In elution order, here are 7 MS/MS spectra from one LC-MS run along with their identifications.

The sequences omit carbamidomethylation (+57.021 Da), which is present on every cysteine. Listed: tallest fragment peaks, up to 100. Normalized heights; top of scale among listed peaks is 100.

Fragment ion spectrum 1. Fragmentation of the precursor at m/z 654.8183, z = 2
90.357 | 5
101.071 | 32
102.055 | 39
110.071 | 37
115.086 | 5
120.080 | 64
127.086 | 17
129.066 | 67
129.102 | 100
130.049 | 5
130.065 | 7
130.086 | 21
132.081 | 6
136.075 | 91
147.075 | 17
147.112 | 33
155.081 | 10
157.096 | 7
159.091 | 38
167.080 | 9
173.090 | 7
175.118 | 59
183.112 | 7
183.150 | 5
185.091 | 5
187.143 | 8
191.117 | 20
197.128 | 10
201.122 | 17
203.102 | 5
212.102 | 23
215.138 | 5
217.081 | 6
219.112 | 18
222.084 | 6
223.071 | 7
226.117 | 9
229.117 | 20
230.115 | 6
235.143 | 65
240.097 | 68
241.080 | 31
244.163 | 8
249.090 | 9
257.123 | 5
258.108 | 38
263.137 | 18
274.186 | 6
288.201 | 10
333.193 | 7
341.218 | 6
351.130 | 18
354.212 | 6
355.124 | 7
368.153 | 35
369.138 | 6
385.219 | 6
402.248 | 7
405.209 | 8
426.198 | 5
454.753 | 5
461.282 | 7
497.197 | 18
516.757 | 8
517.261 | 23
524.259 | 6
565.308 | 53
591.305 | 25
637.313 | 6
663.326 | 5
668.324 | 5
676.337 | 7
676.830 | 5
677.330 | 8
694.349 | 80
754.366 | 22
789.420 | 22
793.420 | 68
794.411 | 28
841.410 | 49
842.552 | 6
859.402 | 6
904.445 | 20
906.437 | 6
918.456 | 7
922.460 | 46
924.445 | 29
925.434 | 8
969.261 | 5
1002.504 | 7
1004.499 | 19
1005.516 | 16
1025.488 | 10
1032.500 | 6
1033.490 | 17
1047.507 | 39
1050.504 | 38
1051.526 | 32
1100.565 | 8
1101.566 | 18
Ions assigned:
| m/z | ion |
|---|---|
| 136.075 | immonium Y |
| 694.349 | y5 |
| 240.097 | b2-H2O |
| 793.420 | y6 |
| 175.118 | y1 |
| 565.308 | y4 |
| 922.460 | y7 |
| 102.055 | a1 |
| 258.108 | b2 |
| 368.153 | b3-H2O |
| 101.071 | immonium Q |
| 241.080 | b2-NH3 |
| 517.261 | y8-H2O(2+)+i |
| 904.445 | y7-H2O |
| 497.197 | b4-H2O |
| 1033.490 | y8-NH3 |
| 288.201 | y2 |
| 516.757 | y8-H2O(2+) |
| 677.330 | y5-NH3 |
| 676.337 | y5-H2O |
| 402.248 | y3 |
| 385.219 | y3-NH3 |
| 230.115 | a2 |
| 369.138 | b3-NH3 |
| 1032.500 | y8-H2O |
Call: EQQEVEYNIR isolated at M+1
Conf.: near certain, 99%
Elemental formula: C55H86N16O21
Bond coverage: 8 of 9
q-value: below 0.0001

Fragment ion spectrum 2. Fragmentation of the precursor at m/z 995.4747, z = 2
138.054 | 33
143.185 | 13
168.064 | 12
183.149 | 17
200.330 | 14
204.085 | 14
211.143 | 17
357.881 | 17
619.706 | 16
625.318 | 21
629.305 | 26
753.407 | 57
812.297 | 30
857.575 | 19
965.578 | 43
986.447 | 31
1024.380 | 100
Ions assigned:
| m/z | ion |
|---|---|
| 1024.380 | y9 |
| 753.407 | b7 |
| 986.447 | precursor-NH3(2+) |
| 812.297 | y7 |
| 625.318 | b6 |
| 183.149 | a2 |
| 211.143 | b2 |
Call: IPLADDKLVPDSCCGSNK isolated at M+1
Conf.: very likely, 90%
Elemental formula: C82H137N23O30S2
Bond coverage: 5 of 17
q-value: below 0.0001

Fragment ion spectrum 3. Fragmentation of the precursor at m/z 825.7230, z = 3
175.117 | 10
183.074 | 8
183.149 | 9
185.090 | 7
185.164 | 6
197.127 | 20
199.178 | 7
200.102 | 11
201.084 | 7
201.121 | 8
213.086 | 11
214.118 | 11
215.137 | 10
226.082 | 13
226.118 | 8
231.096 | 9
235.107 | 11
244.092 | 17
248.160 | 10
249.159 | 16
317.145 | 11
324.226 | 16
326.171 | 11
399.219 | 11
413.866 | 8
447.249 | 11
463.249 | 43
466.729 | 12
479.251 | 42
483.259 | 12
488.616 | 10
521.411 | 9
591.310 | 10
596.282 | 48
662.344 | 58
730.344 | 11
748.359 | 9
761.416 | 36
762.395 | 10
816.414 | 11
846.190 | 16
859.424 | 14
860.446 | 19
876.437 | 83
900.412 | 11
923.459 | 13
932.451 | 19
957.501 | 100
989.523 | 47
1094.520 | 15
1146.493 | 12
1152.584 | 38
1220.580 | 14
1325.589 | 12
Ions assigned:
| m/z | ion |
|---|---|
| 876.437 | y8 |
| 662.344 | y6 |
| 989.523 | y9 |
| 463.249 | y4 |
| 1152.584 | y10 |
| 761.416 | y7 |
| 197.127 | b2-H2O |
| 932.451 | b9 |
| 859.424 | y8-NH3 |
| 730.344 | b7-NH3 |
| 317.145 | int SQT |
| 215.137 | b2 |
| 248.160 | y2 |
| 591.310 | y5 |
Call: ITSNAM[Oxidation]INACTEYLDVAQSQTK isolated at M+1
Conf.: very likely, 90%
Elemental formula: C102H168N28O39S2
Bond coverage: 10 of 21
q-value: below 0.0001

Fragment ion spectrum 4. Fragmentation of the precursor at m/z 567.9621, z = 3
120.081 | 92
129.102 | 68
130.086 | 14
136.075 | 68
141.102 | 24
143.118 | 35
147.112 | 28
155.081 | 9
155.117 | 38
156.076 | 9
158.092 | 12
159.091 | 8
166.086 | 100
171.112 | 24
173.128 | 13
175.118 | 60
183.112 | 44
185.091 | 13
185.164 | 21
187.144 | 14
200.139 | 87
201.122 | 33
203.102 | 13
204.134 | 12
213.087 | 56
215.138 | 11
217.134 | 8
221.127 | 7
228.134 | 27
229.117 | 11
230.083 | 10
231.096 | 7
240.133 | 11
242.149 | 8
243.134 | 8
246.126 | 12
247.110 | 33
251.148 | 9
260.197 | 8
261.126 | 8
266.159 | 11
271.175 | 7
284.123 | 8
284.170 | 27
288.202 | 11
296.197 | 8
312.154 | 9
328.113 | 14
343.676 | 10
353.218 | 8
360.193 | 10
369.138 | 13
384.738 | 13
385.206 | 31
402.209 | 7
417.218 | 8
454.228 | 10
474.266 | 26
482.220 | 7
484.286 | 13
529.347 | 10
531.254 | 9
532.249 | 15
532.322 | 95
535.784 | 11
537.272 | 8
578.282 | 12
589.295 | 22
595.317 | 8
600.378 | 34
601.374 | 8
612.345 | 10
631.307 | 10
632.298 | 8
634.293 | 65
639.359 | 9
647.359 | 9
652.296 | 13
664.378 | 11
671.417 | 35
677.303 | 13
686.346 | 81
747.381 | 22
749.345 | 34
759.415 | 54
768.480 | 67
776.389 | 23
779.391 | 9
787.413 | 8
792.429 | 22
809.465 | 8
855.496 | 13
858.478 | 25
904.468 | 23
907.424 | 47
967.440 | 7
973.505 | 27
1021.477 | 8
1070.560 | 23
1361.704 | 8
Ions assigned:
| m/z | ion |
|---|---|
| 120.081 | immonium F |
| 129.102 | y1-H2O |
| 759.415 | y6 |
| 183.112 | b2-CH4SO |
| 247.110 | b2 |
| 147.112 | y1 |
| 973.505 | y8 |
| 284.170 | y2 |
| 858.478 | y7 |
| 1070.560 | y9 |
| 130.086 | y1-NH3 |
| 484.286 | y4 |
| 266.159 | y2-H2O |
| 535.784 | y9(2+) |
| 631.307 | b6 |
| 360.193 | b3 |
| 612.345 | y5 |
| 779.391 | b8-CH4SO |
| 417.218 | b4 |
| 595.317 | y5-NH3 |
| 353.218 | b4-CH4SO |
| 296.197 | b3-CH4SO |
Call: VM[Oxidation]IGVDPDVFQSIHK isolated at M+1
Conf.: near certain, 99%
Elemental formula: C76H121N19O23S
Bond coverage: 11 of 14
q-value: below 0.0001

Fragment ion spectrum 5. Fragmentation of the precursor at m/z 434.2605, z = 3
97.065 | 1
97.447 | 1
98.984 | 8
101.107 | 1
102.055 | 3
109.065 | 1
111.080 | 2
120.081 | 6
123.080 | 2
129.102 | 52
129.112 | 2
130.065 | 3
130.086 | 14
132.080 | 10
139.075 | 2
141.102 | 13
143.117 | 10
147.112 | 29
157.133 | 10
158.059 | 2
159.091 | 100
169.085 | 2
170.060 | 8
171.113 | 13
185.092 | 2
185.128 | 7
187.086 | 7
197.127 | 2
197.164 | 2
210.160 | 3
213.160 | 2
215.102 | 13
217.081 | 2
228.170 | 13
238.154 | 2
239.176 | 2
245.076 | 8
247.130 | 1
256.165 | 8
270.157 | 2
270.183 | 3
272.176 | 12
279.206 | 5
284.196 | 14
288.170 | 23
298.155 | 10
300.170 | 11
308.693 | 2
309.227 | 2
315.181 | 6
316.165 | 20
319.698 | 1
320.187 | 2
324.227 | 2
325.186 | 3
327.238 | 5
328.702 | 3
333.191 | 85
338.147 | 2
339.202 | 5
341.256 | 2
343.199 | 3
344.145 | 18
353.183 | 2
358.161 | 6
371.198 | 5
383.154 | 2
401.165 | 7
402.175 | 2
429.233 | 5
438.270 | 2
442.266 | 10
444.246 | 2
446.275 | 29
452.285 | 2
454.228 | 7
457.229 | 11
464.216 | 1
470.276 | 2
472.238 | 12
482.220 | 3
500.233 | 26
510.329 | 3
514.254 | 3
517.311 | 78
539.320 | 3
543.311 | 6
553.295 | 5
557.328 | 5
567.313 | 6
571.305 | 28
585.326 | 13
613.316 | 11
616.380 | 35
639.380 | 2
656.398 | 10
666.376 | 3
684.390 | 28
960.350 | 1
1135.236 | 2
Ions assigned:
| m/z | ion |
|---|---|
| 159.091 | immonium W |
| 333.191 | y2 |
| 517.311 | y4 |
| 129.102 | y1-H2O |
| 616.380 | y5 |
| 147.112 | y1 |
| 446.275 | y3 |
| 571.305 | b5 |
| 684.390 | b6 |
| 316.165 | y2-NH3 |
| 344.145 | int VDE |
| 130.086 | y1-NH3 |
| 284.196 | int IVA |
| 215.102 | int VD |
| 171.113 | int VA |
| 228.170 | b2 |
| 472.238 | int KVDE |
| 272.176 | int LW-CO |
| 300.170 | int LW |
| 457.229 | int VDEI |
| 656.398 | a6 |
| 143.117 | int VA-CO |
| 157.133 | int AL-CO |
| 442.266 | b4 |
| 245.076 | int DE |
| 185.128 | int AL |
| 358.161 | int DEI |
| 543.311 | a5 |
| 315.181 | y2-H2O |
| 327.238 | b3 |
| 553.295 | b5-H2O |
| 102.055 | immonium E |
| 666.376 | b6-H2O |
| 343.199 | int KVD |
| 210.160 | b2-H2O |
| 309.227 | b3-H2O |
| 217.081 | int DE-CO |
| 470.276 | int VALW |
| 308.693 | y5(2+) |
| 213.160 | int IV |
| 101.107 | immonium K |
Call: VKVDEIVALWK isolated at M+1
Conf.: near certain, 99%
Elemental formula: C62H102N14O16
Bond coverage: 9 of 10
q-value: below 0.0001

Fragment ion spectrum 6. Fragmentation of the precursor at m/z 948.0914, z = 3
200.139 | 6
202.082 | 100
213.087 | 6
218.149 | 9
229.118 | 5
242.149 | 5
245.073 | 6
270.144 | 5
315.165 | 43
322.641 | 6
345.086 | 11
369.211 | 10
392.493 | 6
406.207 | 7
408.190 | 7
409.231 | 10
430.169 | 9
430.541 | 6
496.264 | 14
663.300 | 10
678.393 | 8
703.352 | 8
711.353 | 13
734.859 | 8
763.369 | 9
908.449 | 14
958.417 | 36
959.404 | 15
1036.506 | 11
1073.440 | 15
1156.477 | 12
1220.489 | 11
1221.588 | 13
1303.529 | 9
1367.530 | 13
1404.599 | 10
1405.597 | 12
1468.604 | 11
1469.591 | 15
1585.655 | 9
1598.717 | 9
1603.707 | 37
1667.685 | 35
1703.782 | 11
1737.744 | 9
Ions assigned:
| m/z | ion |
|---|---|
| 202.082 | b2 |
| 315.165 | b3 |
| 958.417 | y8 |
| 1667.685 | y14 |
| 1073.440 | y9 |
| 959.404 | b9-NH3 |
| 496.264 | y4 |
| 711.353 | y6 |
| 1367.530 | y11 |
| 1156.477 | y10-CH4SO |
| 1405.597 | y12-CH4SO+i |
| 1468.604 | y12 |
| 1220.489 | y10 |
| 1404.599 | y12-CH4SO |
| 409.231 | y3 |
Call: SNIVDSCLSVVAQTFM[Oxidation]DSCSQSPHR isolated at M+1
Conf.: very likely, 90%
Elemental formula: C115H185N35O43S3
Bond coverage: 11 of 24
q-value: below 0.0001

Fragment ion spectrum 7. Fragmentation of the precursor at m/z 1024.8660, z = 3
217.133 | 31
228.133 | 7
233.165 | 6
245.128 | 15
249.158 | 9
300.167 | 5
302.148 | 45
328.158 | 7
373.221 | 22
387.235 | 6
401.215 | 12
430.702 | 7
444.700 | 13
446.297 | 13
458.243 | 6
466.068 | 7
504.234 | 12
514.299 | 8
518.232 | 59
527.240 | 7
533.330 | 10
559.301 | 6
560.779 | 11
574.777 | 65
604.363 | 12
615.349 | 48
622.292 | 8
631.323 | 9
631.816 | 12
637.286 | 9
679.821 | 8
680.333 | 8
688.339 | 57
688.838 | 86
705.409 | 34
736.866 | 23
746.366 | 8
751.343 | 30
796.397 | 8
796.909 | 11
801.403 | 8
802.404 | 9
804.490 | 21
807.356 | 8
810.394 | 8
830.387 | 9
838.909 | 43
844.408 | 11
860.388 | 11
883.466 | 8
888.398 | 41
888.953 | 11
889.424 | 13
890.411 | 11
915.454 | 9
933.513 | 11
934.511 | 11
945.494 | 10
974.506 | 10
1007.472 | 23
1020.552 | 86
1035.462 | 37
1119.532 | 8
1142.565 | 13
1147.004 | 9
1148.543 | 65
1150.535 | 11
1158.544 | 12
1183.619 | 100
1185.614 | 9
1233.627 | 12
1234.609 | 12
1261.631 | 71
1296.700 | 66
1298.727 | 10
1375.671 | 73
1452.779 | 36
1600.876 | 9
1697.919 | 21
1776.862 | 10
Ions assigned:
| m/z | ion |
|---|---|
| 1183.619 | y11 |
| 1020.552 | y10 |
| 688.838 | b11(2+)+i |
| 1375.671 | b11 |
| 1261.631 | b10 |
| 1296.700 | y12 |
| 574.777 | b9(2+) |
| 1148.543 | b9 |
| 518.232 | b8(2+) |
| 688.339 | b11(2+) |
| 302.148 | int PFG |
| 838.909 | b14(2+) |
| 888.398 | b7 |
| 1035.462 | b8 |
| 1452.779 | y14 |
| 705.409 | y7 |
| 217.133 | int PF-CO |
| 751.343 | b6 |
| 1007.472 | a8 |
| 736.866 | b12(2+) |
| 804.490 | y8 |
| 245.128 | int PF |
| 444.700 | b7(2+) |
| 446.297 | y4 |
| 1233.627 | a10 |
| 604.363 | y6 |
| 401.215 | int PFGV |
| 1234.609 | b21(2+) |
| 934.511 | y9+i |
| 933.513 | y9 |
| 533.330 | y5 |
| 631.323 | b10(2+) |
| 830.387 | b14-NH3(2+) |
| 622.292 | b5 |
| 679.821 | b11-NH3(2+) |
| 801.403 | b13-H2O(2+) |
| 810.394 | b13(2+) |
| 514.299 | int PFGVL |
| 228.133 | b2 |
Call: INQEHEHFLINPFGVLYSEVTASSLVK isolated at M+1
Conf.: near certain, 99%
Elemental formula: C141H215N35O42
Bond coverage: 20 of 26
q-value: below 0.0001

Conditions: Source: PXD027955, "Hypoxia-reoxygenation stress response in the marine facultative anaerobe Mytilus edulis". The sample is from Mytilus edulis. Experimental condition: material: digestive gland mitochondria; extract: phosphoprotein enrichment; treatment: normoxic control. Proteins were digested with trypsin. Which instrument? Q Exactive.